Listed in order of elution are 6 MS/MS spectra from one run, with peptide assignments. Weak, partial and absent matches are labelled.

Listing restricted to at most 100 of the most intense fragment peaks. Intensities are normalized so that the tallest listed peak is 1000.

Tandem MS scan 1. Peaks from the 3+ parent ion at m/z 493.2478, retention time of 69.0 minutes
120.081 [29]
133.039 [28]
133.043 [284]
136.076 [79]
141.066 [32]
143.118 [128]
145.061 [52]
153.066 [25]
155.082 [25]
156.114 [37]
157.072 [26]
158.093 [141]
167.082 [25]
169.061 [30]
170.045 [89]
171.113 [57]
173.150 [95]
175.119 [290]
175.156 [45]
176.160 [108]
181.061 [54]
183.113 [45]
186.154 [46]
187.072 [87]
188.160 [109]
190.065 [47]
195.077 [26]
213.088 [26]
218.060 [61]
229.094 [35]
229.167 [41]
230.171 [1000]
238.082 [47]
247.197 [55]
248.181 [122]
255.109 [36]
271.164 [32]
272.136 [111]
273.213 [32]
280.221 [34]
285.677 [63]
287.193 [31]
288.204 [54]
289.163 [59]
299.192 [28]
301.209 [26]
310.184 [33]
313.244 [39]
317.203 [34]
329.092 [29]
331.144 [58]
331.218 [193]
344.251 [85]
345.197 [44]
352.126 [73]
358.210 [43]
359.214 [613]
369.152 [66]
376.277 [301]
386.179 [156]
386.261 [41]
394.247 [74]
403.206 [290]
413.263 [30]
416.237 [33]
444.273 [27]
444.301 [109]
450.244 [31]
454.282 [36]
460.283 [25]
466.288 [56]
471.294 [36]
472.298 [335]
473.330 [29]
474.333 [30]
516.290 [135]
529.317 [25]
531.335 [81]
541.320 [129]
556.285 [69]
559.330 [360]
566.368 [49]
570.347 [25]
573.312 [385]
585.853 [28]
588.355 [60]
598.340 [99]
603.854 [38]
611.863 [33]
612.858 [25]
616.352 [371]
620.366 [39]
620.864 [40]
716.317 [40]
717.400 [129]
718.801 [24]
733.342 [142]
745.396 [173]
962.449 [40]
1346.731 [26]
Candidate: (+229.16)-ELSGEC(+57.02)GLNNR (very strong)
Assigned peaks:
175.12,y1
289.16,y2
403.21,y3
516.29,y4
573.31,y5
733.34,y6
359.21,b1
472.30,b2
559.33,b3
616.35,b4
745.40,b5
962.45,b7
158.09,y1-17
272.14,y2-17
386.18,y3-17
556.29,y5-17
716.32,y6-17
541.32,b3-18
598.34,b4-18
331.22,a1
444.30,a2
531.34,a3
588.36,a4
717.40,a5
143.12,internal-GL-28
145.06,internal-SG
169.06,internal-GE-18
171.11,internal-GL
187.07,internal-GE
190.07,internal-C(+57.02)G-28
218.06,internal-C(+57.02)G
229.09,internal-NN
331.14,internal-C(+57.02)GL
133.04,Imm-C(cam)
230.17,cleaved tag

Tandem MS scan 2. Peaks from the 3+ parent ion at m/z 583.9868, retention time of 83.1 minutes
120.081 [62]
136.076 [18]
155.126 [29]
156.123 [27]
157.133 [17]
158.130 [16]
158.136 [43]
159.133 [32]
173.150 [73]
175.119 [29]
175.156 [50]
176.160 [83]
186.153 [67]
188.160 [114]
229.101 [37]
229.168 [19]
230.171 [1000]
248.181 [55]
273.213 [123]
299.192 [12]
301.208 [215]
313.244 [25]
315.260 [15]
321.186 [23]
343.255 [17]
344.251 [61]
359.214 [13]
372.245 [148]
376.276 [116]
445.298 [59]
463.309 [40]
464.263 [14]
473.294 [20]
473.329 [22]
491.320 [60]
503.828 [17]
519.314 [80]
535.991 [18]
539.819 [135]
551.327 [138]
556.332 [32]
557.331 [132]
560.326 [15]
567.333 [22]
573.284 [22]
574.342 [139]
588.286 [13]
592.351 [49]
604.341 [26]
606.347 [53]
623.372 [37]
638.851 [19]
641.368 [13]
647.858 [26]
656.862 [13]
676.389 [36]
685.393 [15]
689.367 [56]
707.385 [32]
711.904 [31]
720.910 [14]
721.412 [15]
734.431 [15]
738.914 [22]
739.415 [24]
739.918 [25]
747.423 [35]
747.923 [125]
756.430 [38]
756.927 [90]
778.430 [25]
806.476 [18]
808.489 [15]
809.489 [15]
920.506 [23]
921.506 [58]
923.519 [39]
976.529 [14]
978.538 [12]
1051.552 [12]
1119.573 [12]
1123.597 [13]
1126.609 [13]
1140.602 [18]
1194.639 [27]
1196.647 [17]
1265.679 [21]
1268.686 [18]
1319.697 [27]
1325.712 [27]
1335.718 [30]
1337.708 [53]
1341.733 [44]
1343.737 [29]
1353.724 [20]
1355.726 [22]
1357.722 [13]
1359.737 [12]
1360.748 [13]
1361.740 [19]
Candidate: (+229.16)-AAFSK(+229.16)DES(+79.97)K(+229.16) (moderate); else (+229.16)-AAFS(+79.97)K(+229.16)DESK(+229.16) (very weak)
The peaks do not settle the modification site.
Assigned peaks, assuming the first:
376.28,y1
301.21,b1
372.25,b2
519.31,b3
606.35,b4
539.82,b6^2
604.34,b7^2
445.30,y2-98
574.34,y3-98
689.37,y4-98
567.33,y6-98^2
676.39,y8-98^2
638.85,b8-98^2
273.21,a1
344.25,a2
491.32,a3
551.33,p-98^3
560.33,internal-SK(+229.16)D
120.08,Imm-F
230.17,cleaved tag

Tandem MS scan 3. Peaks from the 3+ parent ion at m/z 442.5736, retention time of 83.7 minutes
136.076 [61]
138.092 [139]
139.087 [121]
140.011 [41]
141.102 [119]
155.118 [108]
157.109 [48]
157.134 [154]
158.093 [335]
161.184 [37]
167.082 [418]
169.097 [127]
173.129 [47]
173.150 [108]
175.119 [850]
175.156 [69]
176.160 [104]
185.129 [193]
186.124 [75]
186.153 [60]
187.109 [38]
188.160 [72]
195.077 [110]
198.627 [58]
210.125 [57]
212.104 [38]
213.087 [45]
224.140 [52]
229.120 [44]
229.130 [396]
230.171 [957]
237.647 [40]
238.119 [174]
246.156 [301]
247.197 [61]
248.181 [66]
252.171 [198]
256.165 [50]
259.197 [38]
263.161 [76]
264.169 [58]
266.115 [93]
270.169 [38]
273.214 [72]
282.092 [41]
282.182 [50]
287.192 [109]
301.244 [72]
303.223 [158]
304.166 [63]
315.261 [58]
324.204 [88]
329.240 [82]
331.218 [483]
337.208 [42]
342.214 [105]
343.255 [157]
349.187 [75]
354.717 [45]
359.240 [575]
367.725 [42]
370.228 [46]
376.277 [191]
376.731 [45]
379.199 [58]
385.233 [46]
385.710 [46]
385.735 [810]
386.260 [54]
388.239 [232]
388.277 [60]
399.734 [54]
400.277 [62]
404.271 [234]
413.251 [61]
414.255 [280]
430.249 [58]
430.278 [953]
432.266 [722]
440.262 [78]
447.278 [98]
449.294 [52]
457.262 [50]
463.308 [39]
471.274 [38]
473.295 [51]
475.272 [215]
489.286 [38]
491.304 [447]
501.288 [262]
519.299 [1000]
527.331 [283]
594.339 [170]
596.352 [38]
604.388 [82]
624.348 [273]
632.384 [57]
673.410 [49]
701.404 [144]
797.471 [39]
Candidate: (+229.16)-TTSIS(+79.97)PALAR (very strong)
Assigned peaks:
175.12,y1
246.16,y2
359.24,y3
430.28,y4
527.33,y5
264.17,y5^2
331.22,b1
432.27,b2
519.30,b3
632.38,b4
157.11,y1-18
158.09,y1-17
229.13,y2-17
342.21,y3-17
413.25,y4-17
596.35,y6-98
414.26,b2-18
501.29,b3-18
701.40,b5-98
303.22,a1
404.27,a2
491.30,a3
604.39,a4
141.10,internal-PA-28
157.13,internal-AL-28
169.10,internal-PA
185.13,internal-AL
256.17,internal-ALA
282.18,internal-PAL
230.17,cleaved tag

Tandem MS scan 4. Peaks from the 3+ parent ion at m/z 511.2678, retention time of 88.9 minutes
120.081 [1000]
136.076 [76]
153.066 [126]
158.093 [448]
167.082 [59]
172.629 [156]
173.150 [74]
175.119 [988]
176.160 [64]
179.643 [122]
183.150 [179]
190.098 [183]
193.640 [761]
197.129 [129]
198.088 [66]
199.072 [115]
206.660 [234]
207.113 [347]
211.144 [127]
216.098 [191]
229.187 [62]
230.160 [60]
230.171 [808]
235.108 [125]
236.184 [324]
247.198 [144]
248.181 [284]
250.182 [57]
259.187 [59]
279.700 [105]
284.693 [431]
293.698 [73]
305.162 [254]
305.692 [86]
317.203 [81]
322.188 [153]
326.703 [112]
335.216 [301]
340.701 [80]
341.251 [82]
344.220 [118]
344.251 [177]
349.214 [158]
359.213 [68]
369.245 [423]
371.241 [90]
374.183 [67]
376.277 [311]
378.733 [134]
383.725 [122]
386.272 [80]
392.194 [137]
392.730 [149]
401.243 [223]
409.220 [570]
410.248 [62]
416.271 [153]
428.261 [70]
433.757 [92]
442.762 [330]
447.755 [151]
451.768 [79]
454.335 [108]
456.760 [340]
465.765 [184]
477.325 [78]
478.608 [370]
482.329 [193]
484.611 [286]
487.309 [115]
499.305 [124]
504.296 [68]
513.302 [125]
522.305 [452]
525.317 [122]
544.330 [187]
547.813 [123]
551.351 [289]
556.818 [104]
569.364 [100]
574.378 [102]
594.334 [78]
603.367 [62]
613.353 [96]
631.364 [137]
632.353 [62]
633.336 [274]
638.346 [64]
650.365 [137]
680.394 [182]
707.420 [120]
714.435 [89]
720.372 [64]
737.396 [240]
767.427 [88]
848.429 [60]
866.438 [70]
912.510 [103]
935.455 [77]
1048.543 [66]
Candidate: (+229.16)-RLS(+79.97)ESQLSFR (very strong)
Assigned peaks:
175.12,y1
322.19,y2
409.22,y3
522.31,y4
650.37,y5
737.40,y6
866.44,y7
386.27,b1
193.64,b1^2
250.18,b2^2
158.09,y1-17
305.16,y2-17
392.19,y3-17
504.30,y4-18
632.35,y5-18
633.34,y5-17
720.37,y6-17
848.43,y7-18
935.46,y8-98
1048.54,y9-98
482.33,b2-17
284.69,b3-98^2
349.21,b4-98^2
392.73,b5-98^2
912.51,b6-98
456.76,b6-98^2
513.30,b7-98^2
556.82,b8-98^2
478.61,p-98^3
198.09,internal-SQ-18
207.11,internal-SF-28
216.10,internal-SQ
235.11,internal-SF
120.08,Imm-F
230.17,cleaved tag

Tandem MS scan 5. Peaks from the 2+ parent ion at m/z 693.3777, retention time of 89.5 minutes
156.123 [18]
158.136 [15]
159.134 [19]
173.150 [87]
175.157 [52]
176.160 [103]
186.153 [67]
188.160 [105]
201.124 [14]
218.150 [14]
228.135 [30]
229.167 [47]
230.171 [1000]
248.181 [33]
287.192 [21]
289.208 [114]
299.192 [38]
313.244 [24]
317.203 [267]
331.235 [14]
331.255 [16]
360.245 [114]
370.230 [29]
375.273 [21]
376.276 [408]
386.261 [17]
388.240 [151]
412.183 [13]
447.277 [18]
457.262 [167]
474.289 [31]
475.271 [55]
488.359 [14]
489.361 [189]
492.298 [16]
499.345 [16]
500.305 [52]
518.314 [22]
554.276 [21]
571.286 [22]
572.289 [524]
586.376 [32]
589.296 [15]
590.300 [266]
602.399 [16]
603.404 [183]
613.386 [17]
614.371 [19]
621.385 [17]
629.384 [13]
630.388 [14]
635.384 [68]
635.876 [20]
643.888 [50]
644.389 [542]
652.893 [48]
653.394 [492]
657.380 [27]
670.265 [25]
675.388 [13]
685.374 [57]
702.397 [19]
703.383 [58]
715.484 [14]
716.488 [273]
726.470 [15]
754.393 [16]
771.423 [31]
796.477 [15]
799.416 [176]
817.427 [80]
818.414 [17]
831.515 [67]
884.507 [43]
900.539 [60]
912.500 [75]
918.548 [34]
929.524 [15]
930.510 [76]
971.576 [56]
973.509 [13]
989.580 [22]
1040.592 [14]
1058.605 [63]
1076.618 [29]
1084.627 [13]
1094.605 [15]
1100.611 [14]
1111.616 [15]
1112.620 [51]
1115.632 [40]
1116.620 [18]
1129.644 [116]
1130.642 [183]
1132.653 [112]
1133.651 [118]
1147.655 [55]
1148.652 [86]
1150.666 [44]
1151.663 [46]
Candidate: (+229.16)-SAS(+79.97)DINLK(+229.16) (very strong)
Assigned peaks:
376.28,y1
489.36,y2
603.40,y3
716.49,y4
831.52,y5
317.20,b1
388.24,b2
670.27,b4
586.38,y3-17
900.54,y6-98
971.58,y7-98
370.23,b2-18
457.26,b3-98
572.29,b4-98
685.37,b5-98
799.42,b6-98
912.50,b7-98
289.21,a1
360.25,a2
644.39,p-98^2
228.14,internal-IN
230.17,cleaved tag

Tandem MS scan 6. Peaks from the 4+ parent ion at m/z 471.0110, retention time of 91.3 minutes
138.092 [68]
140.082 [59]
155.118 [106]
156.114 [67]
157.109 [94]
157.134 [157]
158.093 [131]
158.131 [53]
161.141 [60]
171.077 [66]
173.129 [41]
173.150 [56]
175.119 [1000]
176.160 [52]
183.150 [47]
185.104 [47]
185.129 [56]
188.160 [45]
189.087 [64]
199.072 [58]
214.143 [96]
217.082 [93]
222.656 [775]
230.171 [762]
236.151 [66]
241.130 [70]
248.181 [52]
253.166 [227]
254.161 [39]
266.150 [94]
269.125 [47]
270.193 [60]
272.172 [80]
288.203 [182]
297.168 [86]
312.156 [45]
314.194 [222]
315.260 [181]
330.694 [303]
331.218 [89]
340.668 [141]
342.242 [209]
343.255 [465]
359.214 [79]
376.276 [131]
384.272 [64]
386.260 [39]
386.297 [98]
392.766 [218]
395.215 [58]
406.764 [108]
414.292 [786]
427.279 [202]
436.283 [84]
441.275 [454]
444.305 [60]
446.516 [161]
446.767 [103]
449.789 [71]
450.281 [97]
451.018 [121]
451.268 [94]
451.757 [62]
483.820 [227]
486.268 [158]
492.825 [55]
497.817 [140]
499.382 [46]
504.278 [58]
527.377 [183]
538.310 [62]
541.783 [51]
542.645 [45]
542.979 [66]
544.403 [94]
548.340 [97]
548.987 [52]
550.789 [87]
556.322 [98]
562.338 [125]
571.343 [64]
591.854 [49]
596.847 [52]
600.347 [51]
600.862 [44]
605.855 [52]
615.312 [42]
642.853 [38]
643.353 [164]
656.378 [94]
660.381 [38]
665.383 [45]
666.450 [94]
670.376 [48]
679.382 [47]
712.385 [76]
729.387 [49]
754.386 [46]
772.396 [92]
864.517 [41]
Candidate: (+229.16)-LAIRES(+79.97)IESEIRR (very strong)
Assigned peaks:
175.12,y1
331.22,y2
444.31,y3
222.66,y3^2
660.38,y5
330.69,y5^2
395.22,y6^2
451.76,y7^2
343.26,b1
414.29,b2
527.38,b3
342.24,b4^2
406.76,b5^2
157.11,y1-18
158.09,y1-17
314.19,y2-17
427.28,y3-17
214.14,y3-17^2
556.32,y4-17
643.35,y5-17
772.40,y6-17
486.27,y8-98^2
550.79,y9-98^2
666.45,b4-17
441.28,b6-98^2
497.82,b7-98^2
562.34,b8-98^2
605.86,b9-98^2
670.38,b10-98^2
315.26,a1
386.30,a2
499.38,a3
446.52,p-98^4
157.13,internal-AI-28
185.13,internal-AI
189.09,internal-ES-28
199.07,internal-ES-18
217.08,internal-ES
270.19,internal-IR
230.17,cleaved tag
446.77,p-98^4 13C

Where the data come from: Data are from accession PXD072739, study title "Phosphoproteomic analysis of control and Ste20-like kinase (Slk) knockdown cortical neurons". The sample was obtained from Mus musculus. Neurons lysed in SDS buffer with phosphatase inhibitors, lyophilized, trypsin digested, TMT10plex labelled, pooled, phosphopeptide enriched, fractionated by hydrophilic ion chromatography, analysed by nano LC-MS/MS on a Q Exactive. Conditions of this sample: material: cultured cortical neurons; time: 14-15 days in vitro; medium: Basal Medium Eagle with B-27, FBS, glucose, L-glutamine; extract: phosphopeptide enrichment; mixed conditions: control vector (channels 126-128C) and Slk knockdown shRNA (channels 129N-131). The protein sample was treated with trypsin for digestion. Spectra were acquired by HCD fragmentation; the instrument was Q Exactive.